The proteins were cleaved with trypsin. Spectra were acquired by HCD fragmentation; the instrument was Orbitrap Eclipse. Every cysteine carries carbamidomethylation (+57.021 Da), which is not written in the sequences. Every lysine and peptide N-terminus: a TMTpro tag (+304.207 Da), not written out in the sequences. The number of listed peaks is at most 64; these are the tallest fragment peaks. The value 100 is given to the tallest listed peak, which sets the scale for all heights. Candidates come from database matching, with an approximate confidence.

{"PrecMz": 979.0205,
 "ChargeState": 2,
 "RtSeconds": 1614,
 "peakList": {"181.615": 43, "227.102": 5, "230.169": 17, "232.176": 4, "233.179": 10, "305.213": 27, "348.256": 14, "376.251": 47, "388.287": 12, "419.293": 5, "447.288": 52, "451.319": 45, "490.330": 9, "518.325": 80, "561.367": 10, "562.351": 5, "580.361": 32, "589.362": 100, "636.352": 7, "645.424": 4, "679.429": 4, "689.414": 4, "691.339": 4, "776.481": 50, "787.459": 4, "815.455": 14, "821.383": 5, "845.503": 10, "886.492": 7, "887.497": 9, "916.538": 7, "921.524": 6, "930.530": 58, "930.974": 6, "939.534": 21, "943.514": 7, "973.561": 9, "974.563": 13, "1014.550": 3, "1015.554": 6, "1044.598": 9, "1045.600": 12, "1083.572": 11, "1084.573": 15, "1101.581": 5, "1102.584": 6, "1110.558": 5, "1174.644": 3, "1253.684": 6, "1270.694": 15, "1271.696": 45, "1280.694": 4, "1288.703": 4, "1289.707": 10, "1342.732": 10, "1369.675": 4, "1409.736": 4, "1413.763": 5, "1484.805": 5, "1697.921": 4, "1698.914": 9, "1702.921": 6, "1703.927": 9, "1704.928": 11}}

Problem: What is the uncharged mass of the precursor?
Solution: With 1.00728 as the proton mass, (m/z − 1.00728) × 2 = 1956.026 Da.

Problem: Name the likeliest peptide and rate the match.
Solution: AAAAPEAGAS(+79.97)PVEK [99%]

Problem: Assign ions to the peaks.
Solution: 227.10 = internal-PE | 305.21 = tag ion | 348.26 = a1 | 376.25 = b1 | 419.29 = a2 | 447.29 = b2 | 451.32 = y1 | 490.33 = a3 | 518.33 = b3 | 561.37 = a4 | 562.35 = y2-18 | 580.36 = y2 | 589.36 = b4 | 679.43 = y3 | 776.48 = y4 | 787.46 = a6 | 815.46 = b6 | 845.50 = y5-98 | 886.49 = b7 | 916.54 = y6-98 | 943.51 = b8 | 973.56 = y7-98 | 1014.55 = b9 | 1044.60 = y8-98 | 1083.57 = b10-98 | 1270.69 = y10-98

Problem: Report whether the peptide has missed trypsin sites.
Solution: None.

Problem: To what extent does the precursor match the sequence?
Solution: The deviation from the calculated m/z of 979.0180 is +2.6 ppm.

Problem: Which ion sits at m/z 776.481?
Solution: The ion observed at m/z 776.481 is y4. It represents the last 4 residues (PVEK), charge 1+.